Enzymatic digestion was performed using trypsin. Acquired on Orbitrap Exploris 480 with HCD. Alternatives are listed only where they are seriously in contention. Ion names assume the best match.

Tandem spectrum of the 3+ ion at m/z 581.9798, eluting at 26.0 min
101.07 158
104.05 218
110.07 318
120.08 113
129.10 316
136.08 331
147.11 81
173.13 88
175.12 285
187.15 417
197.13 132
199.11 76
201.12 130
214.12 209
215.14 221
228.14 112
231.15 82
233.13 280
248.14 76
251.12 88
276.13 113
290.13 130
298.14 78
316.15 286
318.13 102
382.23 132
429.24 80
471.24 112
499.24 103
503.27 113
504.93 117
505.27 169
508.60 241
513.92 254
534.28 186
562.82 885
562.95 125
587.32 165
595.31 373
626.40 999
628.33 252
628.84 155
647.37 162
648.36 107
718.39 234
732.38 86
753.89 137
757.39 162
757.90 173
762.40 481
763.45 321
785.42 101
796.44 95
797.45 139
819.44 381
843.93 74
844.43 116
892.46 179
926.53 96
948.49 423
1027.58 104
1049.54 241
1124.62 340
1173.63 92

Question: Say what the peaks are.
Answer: y1 +R (175.12); y6 (626.40); y7 +H (763.45); y7 2+ (382.23); y8 +Y (926.53); y9 +T (1027.58); y10 +P (1124.62); y10 2+ (562.82); y11 2+ +M (628.33); b3 +GGV (214.12); y13-NH3 2+ (757.39); b5-H2O (471.24); immonium Q (101.07); immonium M (104.05); immonium H (110.07); immonium F (120.08); immonium Y (136.08); y13-NH3 2+ isotope (757.90)

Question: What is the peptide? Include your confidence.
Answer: GGVQFMPTYHPAAVLR (90%)
Likely interfering peptide: ITETAIDMLR, 2+, precursor 581.82. Ions: b2 (215.14); y6 (718.39); y7 (819.44); y8 (948.49); y9 (1049.54)